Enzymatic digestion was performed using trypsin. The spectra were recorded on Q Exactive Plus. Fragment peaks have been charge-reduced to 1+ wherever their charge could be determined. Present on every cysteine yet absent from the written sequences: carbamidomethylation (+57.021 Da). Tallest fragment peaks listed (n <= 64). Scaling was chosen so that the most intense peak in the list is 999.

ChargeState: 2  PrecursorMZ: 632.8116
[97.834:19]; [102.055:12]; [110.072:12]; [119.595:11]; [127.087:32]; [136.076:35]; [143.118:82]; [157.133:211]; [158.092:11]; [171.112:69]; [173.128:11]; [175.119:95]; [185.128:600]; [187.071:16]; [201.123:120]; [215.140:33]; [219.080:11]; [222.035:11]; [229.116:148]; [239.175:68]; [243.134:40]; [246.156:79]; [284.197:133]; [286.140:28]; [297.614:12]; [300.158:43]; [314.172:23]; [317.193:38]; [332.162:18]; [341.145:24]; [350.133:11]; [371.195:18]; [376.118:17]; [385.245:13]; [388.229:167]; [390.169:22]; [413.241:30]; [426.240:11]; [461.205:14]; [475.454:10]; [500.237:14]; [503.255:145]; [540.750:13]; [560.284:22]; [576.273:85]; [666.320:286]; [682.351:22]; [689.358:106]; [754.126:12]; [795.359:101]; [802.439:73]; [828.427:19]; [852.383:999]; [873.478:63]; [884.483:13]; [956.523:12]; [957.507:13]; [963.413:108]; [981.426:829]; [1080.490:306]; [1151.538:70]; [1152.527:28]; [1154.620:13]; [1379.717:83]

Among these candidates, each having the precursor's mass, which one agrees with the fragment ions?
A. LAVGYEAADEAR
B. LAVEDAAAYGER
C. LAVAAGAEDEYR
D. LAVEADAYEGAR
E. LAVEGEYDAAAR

Selected: E, LAVEGEYDAAAR.

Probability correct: 99%
Fragment ions:
852.383	y8+
981.426	y9+
185.128	b2+
1080.490	y10+
666.320	y6+
157.133	a2+
388.229	y4+
229.116	int(VE)
503.255	y5+
284.197	b3+
201.123	int(VE-CO)
963.413	y9-H2O+
795.359	y7+
175.119	y1+
576.273	y11++
143.118	int(AV-CO)
246.156	y2+
1151.538	y11+
171.112	int(AV)
300.158	int(AVE)
317.193	y3+
136.076	imm. Y
413.241	b4+
286.140	int(VEG)
187.071	int(EG)
540.750	y10++
385.245	a4+
102.055	imm. E
158.092	y1-NH3+
350.133	int(GEY)